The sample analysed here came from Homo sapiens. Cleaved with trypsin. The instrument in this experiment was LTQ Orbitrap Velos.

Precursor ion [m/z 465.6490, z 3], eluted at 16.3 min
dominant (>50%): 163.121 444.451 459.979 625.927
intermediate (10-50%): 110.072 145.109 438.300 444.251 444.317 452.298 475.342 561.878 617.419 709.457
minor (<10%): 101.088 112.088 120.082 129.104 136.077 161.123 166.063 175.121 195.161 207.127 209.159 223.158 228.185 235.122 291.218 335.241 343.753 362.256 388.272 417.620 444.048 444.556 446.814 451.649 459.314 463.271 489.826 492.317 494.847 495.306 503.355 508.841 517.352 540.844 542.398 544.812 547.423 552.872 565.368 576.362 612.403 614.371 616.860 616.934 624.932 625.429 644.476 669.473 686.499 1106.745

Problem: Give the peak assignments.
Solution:
291.218	y1+ +K(itraq4)
362.256	y2+ +A
475.342	y3+ +L
612.403	y4+ +H
709.457	y5+ +P
489.826	y7++ +LR
209.159	b1++ +(itraq4)-K(itraq4)
686.499	b3+ +LR
343.753	b3++
517.352	b6++ +PHL
552.872	b7++ +A
669.473	b3-NH3+
335.241	b3-NH3++
452.298	b5-NH3++
508.841	b6-NH3++
459.979	precursor-NH3+++
110.072	H immonium
112.088	R-NH3 immonium
145.109	cleaved tag

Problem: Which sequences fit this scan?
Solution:
1. (itraq4)-K(itraq4)LRPHLAK(itraq4) (99%)

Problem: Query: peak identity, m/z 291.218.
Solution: The ion observed at m/z 291.218 is y1+. It represents the last residue (K), charge 1+.

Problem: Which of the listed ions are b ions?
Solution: b1, b3, b6 and b7.

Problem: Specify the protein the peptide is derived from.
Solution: 28S rRNA (cytosine-C(5))-methyltransferase (NSUN5, Q96P11), residues 65 to 72.